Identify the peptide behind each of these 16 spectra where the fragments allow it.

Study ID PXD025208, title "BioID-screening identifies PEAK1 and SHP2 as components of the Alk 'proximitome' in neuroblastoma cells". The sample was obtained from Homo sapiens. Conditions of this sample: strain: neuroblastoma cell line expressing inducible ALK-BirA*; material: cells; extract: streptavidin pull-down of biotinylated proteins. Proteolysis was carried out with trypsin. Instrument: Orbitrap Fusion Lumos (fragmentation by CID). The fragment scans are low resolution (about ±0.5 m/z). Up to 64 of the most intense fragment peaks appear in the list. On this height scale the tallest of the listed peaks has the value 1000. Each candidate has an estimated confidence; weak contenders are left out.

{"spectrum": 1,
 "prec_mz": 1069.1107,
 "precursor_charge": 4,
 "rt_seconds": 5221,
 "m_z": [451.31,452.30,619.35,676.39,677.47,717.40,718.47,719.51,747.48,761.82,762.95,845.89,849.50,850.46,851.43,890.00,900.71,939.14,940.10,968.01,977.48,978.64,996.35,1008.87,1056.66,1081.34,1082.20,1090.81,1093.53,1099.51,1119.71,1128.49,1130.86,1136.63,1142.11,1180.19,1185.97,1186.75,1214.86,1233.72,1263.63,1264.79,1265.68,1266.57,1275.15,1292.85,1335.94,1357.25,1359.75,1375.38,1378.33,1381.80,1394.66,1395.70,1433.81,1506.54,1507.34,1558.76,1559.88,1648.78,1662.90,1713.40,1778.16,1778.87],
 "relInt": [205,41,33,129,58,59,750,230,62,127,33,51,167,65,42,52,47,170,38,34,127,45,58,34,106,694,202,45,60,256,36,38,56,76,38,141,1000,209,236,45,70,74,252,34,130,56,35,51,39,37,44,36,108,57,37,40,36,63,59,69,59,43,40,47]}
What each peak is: 451.31 -> y1 +K(+304.21), 718.47 -> y4 +PGI, 849.50 -> y5 +M, 1056.66 -> y18 2+, 1099.51 -> y28 3+, 619.35 -> b4, 761.82 -> b10 2+, 939.14 -> b14 2+, 1081.34 -> b18 2+, 1214.86 -> b21 2+ +PGI, 1292.85 -> b23 2+ +GV, 1506.54 -> b27 2+, 1185.97 -> b32 3+, 977.48 -> b8 or y6, 452.30 -> y1 isotope, 719.51 -> y4 isotope, 850.46 -> y5 isotope
Best hit: (+304.21)-GSLGATGEIK(+304.21)GPTVGGGLPGIGVQGLEGNLQMPGIK(+304.21) via the M+1 peak (confidence 85%); (+304.21)-GSLGATGEIK(+304.21)GPTVGGGLPGIGVQGLEGNLQ(+0.98)MPGIK(+304.21) (confidence 5%)
A deamidated peptide is hard to tell from a heavier isotope of the unmodified one.
Theoretical neutral mass: 4271.4133 Da
Bond coverage: 11 of 35
Observed mass: 4272.414 Da (M+1 peak)

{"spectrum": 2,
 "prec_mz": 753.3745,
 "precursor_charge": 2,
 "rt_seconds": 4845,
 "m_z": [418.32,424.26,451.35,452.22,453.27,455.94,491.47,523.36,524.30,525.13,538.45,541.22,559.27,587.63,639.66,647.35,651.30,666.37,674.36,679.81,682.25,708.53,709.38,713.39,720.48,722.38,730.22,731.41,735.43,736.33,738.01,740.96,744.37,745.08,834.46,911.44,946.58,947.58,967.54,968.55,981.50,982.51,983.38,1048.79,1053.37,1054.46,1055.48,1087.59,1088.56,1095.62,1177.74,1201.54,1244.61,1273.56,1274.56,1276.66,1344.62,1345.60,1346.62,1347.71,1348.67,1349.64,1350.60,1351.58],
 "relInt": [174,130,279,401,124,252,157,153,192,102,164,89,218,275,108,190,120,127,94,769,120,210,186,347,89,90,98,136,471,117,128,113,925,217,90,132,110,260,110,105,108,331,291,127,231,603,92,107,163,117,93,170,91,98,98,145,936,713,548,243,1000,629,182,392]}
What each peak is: 524.30 -> y4, 666.37 -> y6 +AA, 983.38 -> y9 +GQ(+0.98)M, 1054.46 -> y10 +A, 452.22 -> b1 +(+304.21)-F, 523.36 -> b2 +A, 709.38 -> b4 +GQ(+0.98), 911.44 -> b6 +MA, 982.51 -> b7 +A, 1095.62 -> b8 +L, 1244.61 -> b9 +C(+45.99), 424.26 -> a1, 744.37 -> precursor-H2O 2+, 453.27 -> b1 isotope, 1055.48 -> y10 isotope
Best hit: (+304.21)-FAGQ(+0.98)MAALC(+45.99)SR (confidence 30%); (+304.21)-FAGQMAALC(+45.99)SR via the M+1 peak (confidence 10%)
A deamidated peptide is hard to tell from a heavier isotope of the unmodified one.
Observed mass: 1504.734 Da

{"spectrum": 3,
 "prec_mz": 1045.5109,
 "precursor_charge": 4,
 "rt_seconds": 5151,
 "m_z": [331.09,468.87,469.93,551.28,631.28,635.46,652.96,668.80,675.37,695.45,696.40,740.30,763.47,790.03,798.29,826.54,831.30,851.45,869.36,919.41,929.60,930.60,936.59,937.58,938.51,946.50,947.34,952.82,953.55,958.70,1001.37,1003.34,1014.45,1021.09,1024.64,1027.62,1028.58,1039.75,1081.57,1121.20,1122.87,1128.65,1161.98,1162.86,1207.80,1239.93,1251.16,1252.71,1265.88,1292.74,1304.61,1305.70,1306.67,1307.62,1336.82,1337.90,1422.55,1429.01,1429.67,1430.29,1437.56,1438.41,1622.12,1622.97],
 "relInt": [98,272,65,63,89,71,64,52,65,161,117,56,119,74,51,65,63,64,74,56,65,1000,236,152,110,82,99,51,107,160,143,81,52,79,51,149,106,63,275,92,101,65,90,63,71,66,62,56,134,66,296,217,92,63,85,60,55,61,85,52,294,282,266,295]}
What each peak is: 695.45 -> y3 +PFK(+304.21), 936.59 -> y6 +PGS, 468.87 -> y6 2+, 946.50 -> y15 2+, 1003.34 -> y16 2+ +L, 1437.56 -> y24 2+, 958.70 -> y24 3+, 1304.61 -> b9, 1430.29 -> b24-H2O 2+, 937.58 -> y6 isotope, 1305.70 -> b9 isotope
Best hit: (+304.21)-DGSC(+45.99)SVEYIPYEAGTYSLNVTYGGHQVPGSPFK(+304.21) via the M+2 peak (confidence 20%); (+304.21)-DGSC(+45.99)SVEYIPYEAGTYSLNVTYGGHQ(+0.98)VPGSPFK(+304.21) via the M+1 peak (confidence 20%); (+304.21)-DGSC(+45.99)SVEYIPYEAGTYSLN(+0.98)VTYGGHQVPGSPFK(+304.21) via the M+1 peak (confidence 20%)
A deamidated peptide is hard to tell from a heavier isotope of the unmodified one.
Observed mass: 4178.014 Da (M+2 peak)

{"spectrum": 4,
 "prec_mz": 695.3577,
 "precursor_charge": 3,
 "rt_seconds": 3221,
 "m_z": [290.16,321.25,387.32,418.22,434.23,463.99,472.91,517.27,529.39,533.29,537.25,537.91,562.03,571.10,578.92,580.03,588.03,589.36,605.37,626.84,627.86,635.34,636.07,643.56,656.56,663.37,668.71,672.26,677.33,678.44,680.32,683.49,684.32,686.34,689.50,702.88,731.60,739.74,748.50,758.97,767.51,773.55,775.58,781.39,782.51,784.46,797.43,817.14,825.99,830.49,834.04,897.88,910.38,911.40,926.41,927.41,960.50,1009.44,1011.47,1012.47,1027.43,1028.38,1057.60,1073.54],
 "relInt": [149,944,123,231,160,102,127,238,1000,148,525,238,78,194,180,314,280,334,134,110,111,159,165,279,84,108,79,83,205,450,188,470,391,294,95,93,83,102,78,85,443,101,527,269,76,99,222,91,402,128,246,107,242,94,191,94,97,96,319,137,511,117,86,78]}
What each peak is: none made
Best hit: not identified
Observed mass: 2083.051 Da

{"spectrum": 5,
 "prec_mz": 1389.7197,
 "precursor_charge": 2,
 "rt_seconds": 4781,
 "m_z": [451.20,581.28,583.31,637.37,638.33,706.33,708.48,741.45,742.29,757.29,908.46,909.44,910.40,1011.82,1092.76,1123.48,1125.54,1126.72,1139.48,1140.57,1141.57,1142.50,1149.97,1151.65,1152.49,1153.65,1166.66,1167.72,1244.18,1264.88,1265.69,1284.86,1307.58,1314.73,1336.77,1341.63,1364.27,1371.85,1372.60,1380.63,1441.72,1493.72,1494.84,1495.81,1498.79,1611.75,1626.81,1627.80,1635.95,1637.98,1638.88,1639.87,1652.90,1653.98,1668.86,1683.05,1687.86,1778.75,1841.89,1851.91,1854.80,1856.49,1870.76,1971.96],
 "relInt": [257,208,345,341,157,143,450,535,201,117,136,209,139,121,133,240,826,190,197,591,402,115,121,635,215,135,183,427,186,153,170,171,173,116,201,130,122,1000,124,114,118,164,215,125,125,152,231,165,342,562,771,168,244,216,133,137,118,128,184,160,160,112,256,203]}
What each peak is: 451.20 -> y1 +K(+304.21), 637.37 -> y2 +W, 708.48 -> y3 +A, 908.46 -> y5 +TV, 1167.72 -> y7 +GW(+15.99), 583.31 -> b2 +(+304.21)-YD, 741.45 -> b4 +SA, 909.44 -> b6 +PA, 1125.54 -> b8 +TD, 1498.79 -> b13, 1611.75 -> b14 +L, 1668.86 -> b15 +G, 1870.76 -> b16 +W(+15.99), 1971.96 -> b17 +T, 1851.91 -> y15-H2O, 1380.63 -> precursor-H2O 2+, 638.33 -> y2 isotope, 742.29 -> b4 isotope, 910.40 -> b6 isotope, 1126.72 -> b8 isotope
Best hit: (+304.21)-YDSAPATDGSGTALGW(+15.99)TVAWK(+304.21) (confidence 35%); (+304.21)-YDSAP(+15.99)ATDGSGTALGWTVAWK(+304.21) (confidence 25%)
The doubt is over which residue is modified.
Observed mass: 2777.425 Da

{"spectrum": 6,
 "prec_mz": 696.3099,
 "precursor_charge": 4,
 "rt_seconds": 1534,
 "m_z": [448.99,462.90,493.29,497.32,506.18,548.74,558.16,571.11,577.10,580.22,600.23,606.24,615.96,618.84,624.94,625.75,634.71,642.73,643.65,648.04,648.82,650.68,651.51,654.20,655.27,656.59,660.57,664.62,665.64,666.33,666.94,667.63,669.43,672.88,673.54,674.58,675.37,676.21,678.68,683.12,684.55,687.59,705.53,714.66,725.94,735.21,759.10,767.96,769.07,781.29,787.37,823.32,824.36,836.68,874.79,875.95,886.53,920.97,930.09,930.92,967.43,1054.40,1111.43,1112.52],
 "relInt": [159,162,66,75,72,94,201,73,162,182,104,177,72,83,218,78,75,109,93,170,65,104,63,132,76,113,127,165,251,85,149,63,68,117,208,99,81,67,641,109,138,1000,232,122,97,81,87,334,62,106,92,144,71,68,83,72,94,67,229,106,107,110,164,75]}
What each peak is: 493.29 -> y5, 580.22 -> y6 +S, 823.32 -> y8 +GW, 967.43 -> y10 +GS, 1054.40 -> y11 +S, 1111.43 -> y12 +G, 624.94 -> y13 2+ +H, 886.53 -> y18 2+, 930.09 -> y19 2+ +S, 787.37 -> b6, 462.90 -> b7 2+ +H, 767.96 -> b13 2+, 836.68 -> b14 2+ +H, 920.97 -> y19-H2O 2+, 558.16 -> b14 3+ or a3, 824.36 -> y8 isotope, 1112.52 -> y12 isotope
Best hit: (+304.21)-HGSGSGHSSSYGQ(+0.98)HGSGSGWSSSSGR (confidence 85%)
Theoretical neutral mass: 2781.2048 Da
Bond coverage: 10 of 25
Observed mass: 2781.210 Da

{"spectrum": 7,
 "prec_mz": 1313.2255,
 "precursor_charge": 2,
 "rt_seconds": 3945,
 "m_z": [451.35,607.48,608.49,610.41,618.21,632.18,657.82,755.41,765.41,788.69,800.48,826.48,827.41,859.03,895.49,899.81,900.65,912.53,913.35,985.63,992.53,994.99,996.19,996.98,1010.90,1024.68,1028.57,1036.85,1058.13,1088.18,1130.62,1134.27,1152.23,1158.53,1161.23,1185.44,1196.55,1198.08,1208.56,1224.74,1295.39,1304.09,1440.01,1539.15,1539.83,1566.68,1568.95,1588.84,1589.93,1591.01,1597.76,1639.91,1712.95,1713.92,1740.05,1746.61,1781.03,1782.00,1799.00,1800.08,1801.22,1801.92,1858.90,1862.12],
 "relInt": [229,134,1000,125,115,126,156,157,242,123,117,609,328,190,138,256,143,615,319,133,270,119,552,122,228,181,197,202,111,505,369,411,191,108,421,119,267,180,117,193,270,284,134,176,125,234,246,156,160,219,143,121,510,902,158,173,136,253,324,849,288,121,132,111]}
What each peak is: 451.35 -> y1 +K(+304.21), 765.41 -> y4 +GQE, 912.53 -> y5 +F, 1588.84 -> y8 +K(+304.21)ED, 1799.00 -> y10 +PI, 608.49 -> b3 +(+304.21)-STD, 755.41 -> b4 +F, 826.48 -> b5 +A, 1712.95 -> b10, 1781.03 -> y10-H2O, 1782.00 -> y10-NH3, 895.49 -> a6 or y5-NH3, 827.41 -> b5 isotope, 913.35 -> y5 isotope, 1589.93 -> y8 isotope
Best hit: (+304.21)-STDFAPIK(+304.21)EDFGQEK(+304.21) via the M+1 peak (confidence 99%)
Theoretical neutral mass: 2623.4315 Da
Bond coverage: 7 of 14
Observed mass: 2624.436 Da (M+1 peak)

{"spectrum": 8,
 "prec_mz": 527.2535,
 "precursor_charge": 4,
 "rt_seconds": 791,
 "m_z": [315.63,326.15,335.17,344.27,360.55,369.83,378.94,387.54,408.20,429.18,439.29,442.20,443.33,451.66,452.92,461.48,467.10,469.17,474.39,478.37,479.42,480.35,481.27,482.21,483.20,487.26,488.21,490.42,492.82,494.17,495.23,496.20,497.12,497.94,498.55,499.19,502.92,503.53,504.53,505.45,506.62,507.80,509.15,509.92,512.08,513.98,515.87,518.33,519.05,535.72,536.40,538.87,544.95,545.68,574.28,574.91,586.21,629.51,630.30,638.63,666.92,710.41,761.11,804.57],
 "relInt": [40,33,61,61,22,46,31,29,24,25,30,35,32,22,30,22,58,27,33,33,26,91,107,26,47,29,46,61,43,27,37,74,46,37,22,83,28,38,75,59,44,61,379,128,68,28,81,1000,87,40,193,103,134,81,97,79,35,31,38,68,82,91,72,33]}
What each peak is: 630.30 -> y6, 574.28 -> y12 2+, 666.92 -> y14 2+ +GQ, 710.41 -> y15 2+ +S, 442.20 -> b1 +(+304.21)-H, 499.19 -> b2 +G, 480.35 -> b7 2+, 515.87 -> b8 2+ +A, 481.27 -> b2-H2O, 538.87 -> y11 2+ or b14 3+, 482.21 -> b2-H2O isotope
Best hit: (+304.21)-HGSTSGQASSSGQHGSSSR (confidence 99%)
Theoretical neutral mass: 2104.9807 Da
Bond coverage: 7 of 18
Observed mass: 2104.985 Da

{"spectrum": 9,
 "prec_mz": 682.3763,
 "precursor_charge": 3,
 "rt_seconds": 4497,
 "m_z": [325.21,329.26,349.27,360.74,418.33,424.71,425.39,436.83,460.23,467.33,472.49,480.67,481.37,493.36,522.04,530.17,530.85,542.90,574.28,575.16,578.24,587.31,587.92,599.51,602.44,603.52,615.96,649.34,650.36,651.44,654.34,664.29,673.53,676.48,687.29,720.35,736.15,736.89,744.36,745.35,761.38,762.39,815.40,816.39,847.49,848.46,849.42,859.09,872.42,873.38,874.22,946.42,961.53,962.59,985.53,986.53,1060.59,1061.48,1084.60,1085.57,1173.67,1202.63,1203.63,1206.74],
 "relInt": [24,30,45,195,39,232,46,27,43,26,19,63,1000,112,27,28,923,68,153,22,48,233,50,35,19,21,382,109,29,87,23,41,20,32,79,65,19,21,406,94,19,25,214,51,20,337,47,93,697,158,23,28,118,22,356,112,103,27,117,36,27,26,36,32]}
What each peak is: none made
Best hit: no confident match
Observed mass: 2044.107 Da

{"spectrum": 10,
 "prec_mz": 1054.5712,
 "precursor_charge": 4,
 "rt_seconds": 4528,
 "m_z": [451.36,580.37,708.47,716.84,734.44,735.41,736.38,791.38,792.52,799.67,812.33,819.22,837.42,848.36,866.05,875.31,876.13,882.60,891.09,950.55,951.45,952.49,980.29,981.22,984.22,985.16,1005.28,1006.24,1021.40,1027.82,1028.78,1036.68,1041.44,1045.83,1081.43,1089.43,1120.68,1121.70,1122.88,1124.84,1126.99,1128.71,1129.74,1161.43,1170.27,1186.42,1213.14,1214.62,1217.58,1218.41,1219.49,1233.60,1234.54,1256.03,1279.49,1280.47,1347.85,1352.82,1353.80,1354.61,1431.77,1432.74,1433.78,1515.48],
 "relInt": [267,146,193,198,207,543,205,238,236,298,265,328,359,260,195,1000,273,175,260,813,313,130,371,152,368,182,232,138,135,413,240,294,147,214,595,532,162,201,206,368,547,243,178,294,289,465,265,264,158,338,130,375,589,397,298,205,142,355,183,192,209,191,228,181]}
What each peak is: 451.36 -> y1 +K(+304.21), 580.37 -> y2 +E, 708.47 -> y3 +Q, 837.42 -> y4 +E, 950.55 -> y5 +I, 1186.42 -> y7 +HV, 984.22 -> y14 2+, 1027.82 -> y15 2+ +S, 1128.71 -> y17 2+ +SD, 1233.60 -> y19 2+ +PI, 735.41 -> b4, 848.36 -> b5 +L, 875.31 -> b10 2+, 980.29 -> b12 2+ +PI, 1081.43 -> b14 2+ +SD, 1124.84 -> b15 2+ +S, 1279.49 -> b18 2+ +PPD, 1126.99 -> b25 3+, 736.38 -> b4 isotope, 951.45 -> y5 isotope
Best hit: (+304.21)-ESVDLPEEK(+304.21)LPISDSPPDTQEIHVIEQEK(+304.21) via the M+1 peak (confidence 90%)
Theoretical neutral mass: 4213.2463 Da
Bond coverage: 13 of 28
Observed mass: 4214.256 Da (M+1 peak)

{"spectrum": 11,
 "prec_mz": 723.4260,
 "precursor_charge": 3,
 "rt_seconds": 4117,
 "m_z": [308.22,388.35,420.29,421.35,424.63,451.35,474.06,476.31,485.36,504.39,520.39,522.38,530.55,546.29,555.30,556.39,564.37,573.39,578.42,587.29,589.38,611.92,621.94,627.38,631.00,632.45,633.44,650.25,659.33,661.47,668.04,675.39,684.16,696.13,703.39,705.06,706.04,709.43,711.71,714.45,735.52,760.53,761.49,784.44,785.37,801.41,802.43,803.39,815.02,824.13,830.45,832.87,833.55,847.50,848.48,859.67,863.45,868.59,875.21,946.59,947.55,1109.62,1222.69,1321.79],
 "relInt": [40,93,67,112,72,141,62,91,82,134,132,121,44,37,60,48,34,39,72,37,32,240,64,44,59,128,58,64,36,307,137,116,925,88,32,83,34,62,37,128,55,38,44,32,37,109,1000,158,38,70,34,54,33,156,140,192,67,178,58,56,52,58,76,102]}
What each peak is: 451.35 -> y1 +K(+304.21), 522.38 -> y2 +A, 847.50 -> y5 +S(-18.01)QQ, 946.59 -> y6 +V, 530.55 -> y7 2+ +L, 684.16 -> y10 2+ +PPL, 875.21 -> y14 2+, 420.29 -> b1 +(+304.21)-D, 703.39 -> b4 +PEG, 802.43 -> b5 +V, 1109.62 -> b8 +PPL, 555.30 -> b8 2+, 1222.69 -> b9 +L, 611.92 -> b9 2+, 1321.79 -> b10 +V, 661.47 -> b10 2+, 696.13 -> b11 2+ +S(-18.01), 824.13 -> b13 2+ +QQ, 859.67 -> b14 2+ +A, 504.39 -> y2-H2O, 632.45 -> y3-H2O, 761.49 -> y4-NH3, 830.45 -> y5-NH3, 784.44 -> b5-H2O, 546.29 -> b8-H2O 2+, 815.02 -> b13-H2O 2+, 803.39 -> b5 isotope
Best hit: (+304.21)-DPEGVPPLLVS(-18.01)QQAK(+304.21) (confidence 85%)
Theoretical neutral mass: 2167.2498 Da
Bond coverage: 9 of 14
Observed mass: 2167.256 Da

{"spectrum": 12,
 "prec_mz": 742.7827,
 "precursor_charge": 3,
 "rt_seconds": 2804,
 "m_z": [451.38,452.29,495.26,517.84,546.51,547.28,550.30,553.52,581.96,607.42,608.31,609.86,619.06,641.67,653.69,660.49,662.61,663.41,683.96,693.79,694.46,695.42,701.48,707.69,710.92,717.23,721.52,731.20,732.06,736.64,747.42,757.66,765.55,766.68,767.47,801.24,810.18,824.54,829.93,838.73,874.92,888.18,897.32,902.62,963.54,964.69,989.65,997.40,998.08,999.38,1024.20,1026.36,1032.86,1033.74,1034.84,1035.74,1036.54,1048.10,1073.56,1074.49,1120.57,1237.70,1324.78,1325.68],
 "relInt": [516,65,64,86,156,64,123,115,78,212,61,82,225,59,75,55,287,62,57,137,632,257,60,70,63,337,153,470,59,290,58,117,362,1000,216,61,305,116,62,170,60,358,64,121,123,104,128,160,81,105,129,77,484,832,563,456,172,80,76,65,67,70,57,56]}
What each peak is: 451.38 -> y1 +K(+304.21), 550.30 -> y2 +V, 607.42 -> y3 +G, 694.46 -> y4 +S, 765.55 -> y5 +A, 902.62 -> y6 +H, 989.65 -> y7 +S, 495.26 -> y7 2+, 1120.57 -> y8 +M, 701.48 -> y11 2+ +PLA, 824.54 -> b2 +(+304.21)-K(+304.21)S, 517.84 -> b4 2+ +PL, 553.52 -> b5 2+ +A, 619.06 -> b6 2+ +M, 662.61 -> b7 2+ +S, 731.20 -> b8 2+ +H, 766.68 -> b9 2+ +A, 810.18 -> b10 2+ +S, 838.73 -> b11 2+ +G, 888.18 -> b12 2+ +V, 747.42 -> y5-H2O, 609.86 -> b6-H2O 2+, 757.66 -> b9-H2O 2+, 452.29 -> y1 isotope, 608.31 -> y3 isotope, 695.42 -> y4 isotope
Best hit: (+304.21)-K(+304.21)SPLAMSHASGVK(+304.21) via the M+1 peak (confidence 99%)
Theoretical neutral mass: 2224.3183 Da
Bond coverage: 10 of 12
Observed mass: 2225.326 Da (M+1 peak)

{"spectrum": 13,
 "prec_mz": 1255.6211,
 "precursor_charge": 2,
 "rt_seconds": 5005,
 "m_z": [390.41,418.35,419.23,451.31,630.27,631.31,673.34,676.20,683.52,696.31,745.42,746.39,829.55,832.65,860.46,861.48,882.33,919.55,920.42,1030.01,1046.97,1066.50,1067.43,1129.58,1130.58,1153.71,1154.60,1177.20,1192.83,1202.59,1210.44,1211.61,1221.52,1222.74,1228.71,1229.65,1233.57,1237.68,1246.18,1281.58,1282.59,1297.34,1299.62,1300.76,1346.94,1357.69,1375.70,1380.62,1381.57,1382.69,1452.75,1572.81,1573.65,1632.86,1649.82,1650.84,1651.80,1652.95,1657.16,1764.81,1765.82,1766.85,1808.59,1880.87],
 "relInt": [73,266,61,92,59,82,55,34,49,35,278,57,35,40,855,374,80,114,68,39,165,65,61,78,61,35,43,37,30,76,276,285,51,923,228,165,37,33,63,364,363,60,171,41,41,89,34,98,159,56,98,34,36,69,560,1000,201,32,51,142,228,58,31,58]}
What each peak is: 451.31 -> y1 +K(+304.21), 683.52 -> y3 +TM, 919.55 -> y5 +SC(+45.99), 1066.50 -> y6 +F, 1153.71 -> y7 +S, 1210.44 -> y8 +G, 1281.58 -> y9 +A, 1380.62 -> y10 +V, 1649.82 -> y13 +PTA, 1764.81 -> y14 +D, 1046.97 -> y17 2+ +PDD, 418.35 -> b1 +(+304.21)-L, 630.27 -> b3 +PD, 745.42 -> b4 +D, 860.46 -> b5 +D, 1129.58 -> b8 +PTA, 1228.71 -> b9 +V, 1299.62 -> b10 +A, 1632.86 -> y13-NH3, 1211.61 -> b9-NH3, 1572.81 -> b13-H2O, 390.41 -> a1, 1246.18 -> precursor-H2O 2+, 419.23 -> b1 isotope, 746.39 -> b4 isotope, 861.48 -> b5 isotope, 920.42 -> y5 isotope, 1130.58 -> b8 isotope, 1229.65 -> b9 isotope, 1282.59 -> y9 isotope, 1300.76 -> b10 isotope
Best hit: (+304.21)-LPDDDPTAVAGSFSC(+45.99)TMK(+304.21) via the M+1 peak (confidence 99%)
Theoretical neutral mass: 2508.2196 Da
Bond coverage: 12 of 17
Observed mass: 2509.228 Da (M+1 peak)

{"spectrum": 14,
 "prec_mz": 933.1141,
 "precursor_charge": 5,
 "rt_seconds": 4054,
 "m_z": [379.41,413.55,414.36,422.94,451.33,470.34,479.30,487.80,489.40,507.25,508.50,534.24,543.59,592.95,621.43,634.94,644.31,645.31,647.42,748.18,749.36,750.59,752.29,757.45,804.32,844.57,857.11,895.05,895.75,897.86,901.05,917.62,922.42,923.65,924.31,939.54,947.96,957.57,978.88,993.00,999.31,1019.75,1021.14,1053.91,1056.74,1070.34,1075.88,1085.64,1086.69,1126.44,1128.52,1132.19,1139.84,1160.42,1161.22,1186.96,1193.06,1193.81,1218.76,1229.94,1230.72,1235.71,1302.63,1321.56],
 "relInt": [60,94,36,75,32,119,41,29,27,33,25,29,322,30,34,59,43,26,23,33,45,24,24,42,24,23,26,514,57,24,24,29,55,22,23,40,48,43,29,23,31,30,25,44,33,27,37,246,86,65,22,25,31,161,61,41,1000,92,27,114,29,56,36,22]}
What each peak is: 451.33 -> y1 +K(+304.21), 621.43 -> y3 +GL, 1160.42 -> y28 3+, 1193.06 -> y29 3+ +P, 507.25 -> b2 +(+304.21)-TT, 644.31 -> b3 +H, 757.45 -> b4 +L, 844.57 -> b5 +S, 957.57 -> b6 +I, 1085.64 -> b7 +Q, 543.59 -> b7 2+, 939.54 -> b6-H2O, 470.34 -> b6-H2O 2+, 1086.69 -> b7 isotope
Best hit: (+304.21)-TTHLSIQPPSADLEVQAGQEDVK(+304.21)LPEGPVHEGAGLK(+304.21) via the M+1 peak (confidence 85%)
Theoretical neutral mass: 4659.5330 Da
Bond coverage: 9 of 35
Observed mass: 4660.534 Da (M+1 peak)

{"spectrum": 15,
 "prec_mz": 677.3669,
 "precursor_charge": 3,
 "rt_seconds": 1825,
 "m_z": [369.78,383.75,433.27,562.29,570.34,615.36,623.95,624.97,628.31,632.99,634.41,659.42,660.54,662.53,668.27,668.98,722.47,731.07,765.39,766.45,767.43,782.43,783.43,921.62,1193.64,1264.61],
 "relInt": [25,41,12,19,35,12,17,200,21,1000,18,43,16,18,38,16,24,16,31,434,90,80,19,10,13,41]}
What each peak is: 1264.61 -> y11, 632.99 -> y11 2+, 433.27 -> b1 +(+304.21)-Q, 570.34 -> b2 +H, 766.45 -> b4 +PV, 383.75 -> b4 2+, 767.43 -> b4 isotope
Best hit: (+304.21)-QHPVPPP(+15.99)AQNQNQVR (confidence 10%); (+304.21)-QHPVP(+15.99)PPAQNQNQVR (confidence 10%); (+304.21)-QHPVPP(+15.99)PAQNQNQVR (confidence 10%)
The doubt is over which residue is modified.
Observed mass: 2029.079 Da

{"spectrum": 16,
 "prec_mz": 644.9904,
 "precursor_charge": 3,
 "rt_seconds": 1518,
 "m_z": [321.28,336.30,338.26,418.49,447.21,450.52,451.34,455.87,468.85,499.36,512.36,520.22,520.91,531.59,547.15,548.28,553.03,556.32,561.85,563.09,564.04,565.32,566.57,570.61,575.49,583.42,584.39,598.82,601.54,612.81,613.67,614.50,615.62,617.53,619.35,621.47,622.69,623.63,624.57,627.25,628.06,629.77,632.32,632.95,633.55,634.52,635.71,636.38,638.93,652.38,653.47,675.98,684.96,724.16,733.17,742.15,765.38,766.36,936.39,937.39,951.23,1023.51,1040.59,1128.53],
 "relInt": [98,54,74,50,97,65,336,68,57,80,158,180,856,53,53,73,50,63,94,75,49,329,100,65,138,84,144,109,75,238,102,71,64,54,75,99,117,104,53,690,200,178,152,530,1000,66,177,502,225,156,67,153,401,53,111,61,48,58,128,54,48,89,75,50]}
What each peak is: 451.34 -> y1 +K(+304.21), 565.32 -> y2 +N, 652.38 -> y3 +S, 766.36 -> y4 +N, 455.87 -> y6 2+ +GS, 499.36 -> y7 2+ +S, 556.32 -> y8 2+ +N, 765.38 -> b5, 936.39 -> b7 +GN, 468.85 -> b7 2+, 1023.51 -> b8 +S, 512.36 -> b8 2+, 584.39 -> b10 2+ +GS, 684.96 -> b12 2+ +NS, 675.98 -> b12-H2O 2+, 632.32 -> b4-H2O or b11-H2O 2+, 638.93 -> precursor-H2O 3+, 653.47 -> y3 isotope, 937.39 -> b7 isotope
Best hit: (+304.21)-GNSSN(+0.98)GNSGSNSNK(+304.21) (confidence 90%); (+304.21)-GNSSNGN(+0.98)SGSNSNK(+304.21) (confidence 10%)
The doubt is over which residue is modified.
Theoretical neutral mass: 1931.9430 Da
Bond coverage: 8 of 13
Observed mass: 1931.949 Da